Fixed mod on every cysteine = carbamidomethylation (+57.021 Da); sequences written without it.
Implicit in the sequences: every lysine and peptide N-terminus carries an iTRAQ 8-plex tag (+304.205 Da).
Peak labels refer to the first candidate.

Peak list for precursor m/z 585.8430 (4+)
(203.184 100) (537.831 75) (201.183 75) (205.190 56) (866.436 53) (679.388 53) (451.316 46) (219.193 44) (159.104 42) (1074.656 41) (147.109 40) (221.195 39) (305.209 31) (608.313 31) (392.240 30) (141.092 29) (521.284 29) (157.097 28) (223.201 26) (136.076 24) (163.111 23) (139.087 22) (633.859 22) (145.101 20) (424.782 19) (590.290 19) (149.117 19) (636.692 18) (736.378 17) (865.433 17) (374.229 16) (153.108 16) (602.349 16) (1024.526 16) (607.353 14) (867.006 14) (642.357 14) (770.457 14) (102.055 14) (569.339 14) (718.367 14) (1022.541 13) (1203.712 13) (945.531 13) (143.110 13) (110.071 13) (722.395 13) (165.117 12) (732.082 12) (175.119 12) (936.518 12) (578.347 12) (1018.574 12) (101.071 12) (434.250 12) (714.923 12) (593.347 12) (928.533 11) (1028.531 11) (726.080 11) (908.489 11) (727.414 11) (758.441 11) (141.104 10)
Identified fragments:
* 451.316 = y1+ +K
* 424.782 = y4++ +QLR
* 1074.656 = y6+ +PE
* 537.831 = y6++
* 1203.712 = y7+ +E
* 602.349 = y7++
* 578.347 = y9+++ +PK
* 607.353 = y10+++ +S
* 392.240 = b1+ +S
* 521.284 = b2+ +E
* 608.313 = b3+ +S
* 569.339 = b5++ +PK
* 633.859 = b6++ +E
* 945.531 = b11++
* 593.347 = y7-H2O++
* 936.518 = b11-H2O++
* 101.071 = immonium Q
* 102.055 = immonium E
* 305.209 = tag ion
Possible peptides:
- SESPKEPEQLRK (99%)
Mods: only the fixed ones | Chemical formula: C81[13C]21H174N27[15N]3O31 | Calculated mass: 2339.3577 Da | Explained intensity: 30% | Bonds covered: 7 of 11 | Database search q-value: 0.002

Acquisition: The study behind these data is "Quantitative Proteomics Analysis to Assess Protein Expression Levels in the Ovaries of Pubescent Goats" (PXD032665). The biological material was derived from Capra hircus. Recorded for this sample: strain: Anhui white goat; material: ovary; itraq mix: prepubertal and pubertal ovaries. The digest was prepared with trypsin. Acquisition instrument: Q Exactive HF.